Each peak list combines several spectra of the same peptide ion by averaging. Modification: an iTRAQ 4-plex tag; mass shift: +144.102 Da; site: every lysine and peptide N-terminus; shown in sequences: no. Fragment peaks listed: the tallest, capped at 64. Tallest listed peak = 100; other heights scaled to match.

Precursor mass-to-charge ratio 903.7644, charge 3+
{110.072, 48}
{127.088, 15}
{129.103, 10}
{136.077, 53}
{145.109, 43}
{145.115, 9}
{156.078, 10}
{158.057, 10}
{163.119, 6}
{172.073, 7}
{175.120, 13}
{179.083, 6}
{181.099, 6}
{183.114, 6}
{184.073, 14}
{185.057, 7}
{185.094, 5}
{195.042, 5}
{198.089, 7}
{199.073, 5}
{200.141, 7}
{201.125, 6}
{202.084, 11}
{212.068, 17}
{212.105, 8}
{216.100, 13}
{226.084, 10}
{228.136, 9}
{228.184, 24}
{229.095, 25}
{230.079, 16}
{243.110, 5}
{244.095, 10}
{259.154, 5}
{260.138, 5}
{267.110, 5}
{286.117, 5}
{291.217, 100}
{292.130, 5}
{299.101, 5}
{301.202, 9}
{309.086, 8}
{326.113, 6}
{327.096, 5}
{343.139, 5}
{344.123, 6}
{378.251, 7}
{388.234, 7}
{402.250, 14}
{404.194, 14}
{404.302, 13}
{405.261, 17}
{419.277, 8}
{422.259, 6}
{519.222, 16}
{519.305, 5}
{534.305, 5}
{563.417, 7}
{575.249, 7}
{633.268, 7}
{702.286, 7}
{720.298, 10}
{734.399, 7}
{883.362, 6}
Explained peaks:
291.217 → y1
422.259 → y2
404.194 → b3
519.222 → b4
633.268 → b5
720.298 → b6
883.362 → b7
260.138 → y3-NH3²⁺
702.286 → b6-H2O
286.117 → GNN internal
136.077 → imm. Y
145.109 → tag ion
Putative peptide: SGDDNSYVEDIYGNNKNNMK
Assignment confidence: good, 90%
Close rivals: none in contention
Modifications: only the fixed ones | Elemental formula: C105[13C]9H177N30[15N]3O41S | Matched intensity: 35% | Backbone bonds with an ion: 7 of 19

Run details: The specimen is from Plasmodium falciparum. The experiment used HCD for fragmentation.